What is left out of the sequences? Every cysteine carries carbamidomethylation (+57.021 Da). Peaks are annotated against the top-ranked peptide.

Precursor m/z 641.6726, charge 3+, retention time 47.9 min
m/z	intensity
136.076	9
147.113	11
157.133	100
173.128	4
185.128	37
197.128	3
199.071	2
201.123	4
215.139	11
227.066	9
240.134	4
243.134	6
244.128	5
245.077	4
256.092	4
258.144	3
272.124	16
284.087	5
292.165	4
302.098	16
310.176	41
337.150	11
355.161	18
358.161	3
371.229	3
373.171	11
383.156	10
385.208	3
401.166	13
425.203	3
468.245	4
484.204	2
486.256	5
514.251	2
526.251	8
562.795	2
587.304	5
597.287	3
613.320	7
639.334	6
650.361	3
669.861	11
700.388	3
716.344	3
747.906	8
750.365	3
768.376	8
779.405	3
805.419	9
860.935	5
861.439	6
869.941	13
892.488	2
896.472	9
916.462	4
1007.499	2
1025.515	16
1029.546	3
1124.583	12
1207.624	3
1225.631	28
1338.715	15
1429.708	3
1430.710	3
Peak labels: 147.113 y1 +K | 310.176 y2 +Y | 425.203 y3 +D | 526.251 y4 +T | 639.334 y5 +L | 768.376 y6 +E | 896.472 y7 +K | 1025.515 y8 +E | 1124.583 y9 +V | 562.795 y9^2 | 1225.631 y10 +T | 613.320 y10^2 | 1338.715 y11 +I | 669.861 y11^2 | 747.906 y13^2 +GV | 805.419 y14^2 +D | 869.941 y15^2 +E | 185.128 b2 +AL | 292.165 y2-H2O | 750.365 y6-H2O | 1007.499 y8-H2O | 1207.624 y10-H2O | 860.935 y15-H2O^2 | 157.133 a2 | 173.128 internal TV-CO | 197.128 internal IT-H2O | 201.123 internal TV | 215.139 internal IT | 227.066 internal ED-H2O | 240.134 internal EK-H2O | 243.134 internal LE | 245.077 internal ED | 258.144 internal EK | 272.124 internal DGV | 284.087 internal EDG-H2O | 302.098 internal EDG | 358.161 internal LED | 371.229 internal KEL | 385.208 internal DGVI | 401.166 internal EDGV | 486.256 internal VEKE | 136.076 immonium Y | 861.439 y15-H2O^2 13C
Peptide: ALEDGVITVEKELTDYK
ID confidence: high
Modifications: none; Formula: C85H139N19O31; Theoretical neutral mass: 1921.9884 Da; Explained intensity: 82%; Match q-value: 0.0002; Source protein: Methyl-coenzyme M reductase subunit beta (mcrB, A0A842YLJ1); Taxon: Methanothermobacter thermautotrophicus; Stretches of unproven order: A1-L2, G5-V6

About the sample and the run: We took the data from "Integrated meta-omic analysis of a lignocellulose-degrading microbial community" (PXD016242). Recorded for this sample: organism: SEM1b microbial consortium (Ruminiclostridium thermocellum, Coprothermobacter proteolyticus, Methanothermobacter thermautotrophicus and others); material: cells from culture; medium: spruce cellulose medium; time: 23 h. Peptides were produced with trypsin as the protease. Mass spectrometer: Q Exactive. Fragmentation method: HCD.